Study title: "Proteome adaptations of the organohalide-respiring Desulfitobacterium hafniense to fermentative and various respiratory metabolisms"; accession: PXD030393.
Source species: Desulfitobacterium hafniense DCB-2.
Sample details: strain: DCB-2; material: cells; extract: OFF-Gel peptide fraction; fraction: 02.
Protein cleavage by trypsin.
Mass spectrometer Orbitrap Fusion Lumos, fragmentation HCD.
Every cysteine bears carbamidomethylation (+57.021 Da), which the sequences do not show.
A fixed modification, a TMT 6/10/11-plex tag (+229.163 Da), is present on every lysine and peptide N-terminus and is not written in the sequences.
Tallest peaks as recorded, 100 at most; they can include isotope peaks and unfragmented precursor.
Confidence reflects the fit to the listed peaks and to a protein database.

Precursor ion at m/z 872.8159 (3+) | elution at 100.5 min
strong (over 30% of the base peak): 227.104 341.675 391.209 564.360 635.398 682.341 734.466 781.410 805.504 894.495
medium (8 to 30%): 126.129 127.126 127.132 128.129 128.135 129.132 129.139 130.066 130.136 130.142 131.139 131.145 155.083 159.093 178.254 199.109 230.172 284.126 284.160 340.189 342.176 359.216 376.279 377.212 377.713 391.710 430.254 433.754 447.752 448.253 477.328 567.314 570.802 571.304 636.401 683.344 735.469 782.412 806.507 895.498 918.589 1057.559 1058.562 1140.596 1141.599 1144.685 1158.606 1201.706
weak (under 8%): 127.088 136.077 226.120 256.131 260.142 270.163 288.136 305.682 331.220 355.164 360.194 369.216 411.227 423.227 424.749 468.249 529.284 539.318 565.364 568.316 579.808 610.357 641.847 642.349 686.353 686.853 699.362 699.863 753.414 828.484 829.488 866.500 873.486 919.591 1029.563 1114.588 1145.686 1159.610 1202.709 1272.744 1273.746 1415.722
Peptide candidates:
1. EAHDVIYTWAGPEIAVASTK (99%)
Molecular formula: C114[13C]8H188N26[15N]2O35; Calculated monoisotopic mass: 2615.4001 Da; Mass error: +9.8 ppm; Cleavages seen: 18 of 19; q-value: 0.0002; Protein's organism: Desulfitobacterium hafniense; Measured neutral mass: 2615.426 Da; Stretches of unproven order: P12-E13
Assigned peaks:
| m/z | ion |
|---|---|
| 126.129 | reporter |
| 127.088 | internal GP-CO |
| 127.126 | reporter |
| 127.132 | reporter |
| 128.129 | reporter |
| 128.135 | reporter |
| 129.132 | reporter |
| 129.139 | reporter |
| 130.136 | reporter |
| 130.142 | reporter |
| 131.139 | reporter |
| 131.145 | reporter |
| 136.077 | Imm-Y |
| 155.083 | internal GP |
| 159.093 | Imm-W |
| 199.109 | internal PE-CO |
| 226.120 | internal AGP |
| 227.104 | internal PE |
| 230.172 | tag ion |
| 260.142 | internal TW-CO |
| 284.126 | internal GPE |
| 284.160 | b3 2+ |
| 288.136 | internal TW |
| 331.220 | a1 |
| 340.189 | internal PEI |
| 341.675 | b4 2+ |
| 342.176 | b4 2+ isotope |
| 355.164 | internal AGPE |
| 359.216 | b1 |
| 376.279 | y1 |
| 391.209 | b5 2+ |
| 391.710 | b5 2+ isotope |
| 411.227 | internal PEIA |
| 430.254 | b2 |
| 447.752 | b6 2+ |
| 448.253 | b6 2+ isotope |
| 477.328 | y2 |
| 529.284 | b7 2+ |
| 539.318 | a3 |
| 564.360 | y3 |
| 565.364 | y3 isotope |
| 567.314 | b3 |
| 568.316 | b3 isotope |
| 570.802 | b8-H2O 2+ |
| 571.304 | b8-H2O 2+ isotope |
| 579.808 | b8 2+ |
| 635.398 | y4 |
| 636.401 | y4 isotope |
| 682.341 | b4 |
| 683.344 | b4 isotope |
| 699.362 | b10-H2O 2+ |
| 699.863 | b10-H2O 2+ isotope |
| 734.466 | y5 |
| 735.469 | y5 isotope |
| 753.414 | a5 |
| 781.410 | b5 |
| 782.412 | b5 isotope |
| 805.504 | y6 |
| 806.507 | y6 isotope |
| 866.500 | a6 |
| 894.495 | b6 |
| 895.498 | b6 isotope |
| 918.589 | y7 |
| 919.591 | y7 isotope |
| 1029.563 | a7 |
| 1057.559 | b7 |
| 1058.562 | b7 isotope |
| 1140.596 | b8-H2O |
| 1141.599 | b8-H2O isotope |
| 1144.685 | y9 |
| 1145.686 | y9 isotope |
| 1158.606 | b8 |
| 1159.610 | b8 isotope |
| 1201.706 | y10 |
| 1202.709 | y10 isotope |
| 1272.744 | y11 |
| 1273.746 | y11 isotope |
| 1415.722 | b10 |